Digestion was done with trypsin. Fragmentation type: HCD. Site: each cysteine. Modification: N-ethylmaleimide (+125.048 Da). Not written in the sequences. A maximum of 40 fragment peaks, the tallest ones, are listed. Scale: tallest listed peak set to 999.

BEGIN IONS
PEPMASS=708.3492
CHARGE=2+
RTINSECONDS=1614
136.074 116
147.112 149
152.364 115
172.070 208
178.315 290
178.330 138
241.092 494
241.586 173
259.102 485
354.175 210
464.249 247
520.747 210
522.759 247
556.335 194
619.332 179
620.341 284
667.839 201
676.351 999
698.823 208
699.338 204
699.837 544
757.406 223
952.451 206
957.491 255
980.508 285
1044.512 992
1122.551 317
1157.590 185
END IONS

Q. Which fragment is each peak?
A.
y1	147.112
y4	464.249
y6	620.341
y7	757.406
y9	957.491
y10	1044.512
y10^2+	522.759
y11	1157.590
b2	172.070
b3	259.102
b10	952.451
b12	1122.551
y10-CH4SO	980.508
b3-H2O	241.092
b4-H2O	354.175
parent-CH4SO^2+	676.351
parent-H2O^2+	699.338
parent-NH3^2+	699.837

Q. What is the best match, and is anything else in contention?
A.
  NGSISAEHGVGIM[+15.9949]K (99%)

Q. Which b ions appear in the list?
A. b2, b3, b10 and b12.